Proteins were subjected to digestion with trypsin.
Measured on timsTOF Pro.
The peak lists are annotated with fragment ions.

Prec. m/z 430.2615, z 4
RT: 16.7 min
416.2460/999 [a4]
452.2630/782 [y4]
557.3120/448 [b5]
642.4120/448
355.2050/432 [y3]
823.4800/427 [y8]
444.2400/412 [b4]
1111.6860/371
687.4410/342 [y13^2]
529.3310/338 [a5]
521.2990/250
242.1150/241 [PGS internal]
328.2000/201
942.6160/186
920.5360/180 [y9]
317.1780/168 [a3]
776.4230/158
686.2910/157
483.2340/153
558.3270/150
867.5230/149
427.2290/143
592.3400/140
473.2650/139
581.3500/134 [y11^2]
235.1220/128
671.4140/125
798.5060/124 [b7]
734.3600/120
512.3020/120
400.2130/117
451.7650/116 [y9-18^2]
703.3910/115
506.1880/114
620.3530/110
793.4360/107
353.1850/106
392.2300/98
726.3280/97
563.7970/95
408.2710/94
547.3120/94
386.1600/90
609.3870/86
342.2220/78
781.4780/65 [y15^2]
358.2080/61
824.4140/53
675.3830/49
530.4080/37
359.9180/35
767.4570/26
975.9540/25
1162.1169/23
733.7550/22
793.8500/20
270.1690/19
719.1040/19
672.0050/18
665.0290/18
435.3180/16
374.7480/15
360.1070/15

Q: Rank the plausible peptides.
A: {"RGMVIIKPGSVKPHAK": "99%"}

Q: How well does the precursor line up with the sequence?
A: The theoretical value, m/z 430.2619, yields a relative error of -0.9 ppm.

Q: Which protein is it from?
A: Elongation factor Tu (tuf, A5FIJ9), residues 290 to 305.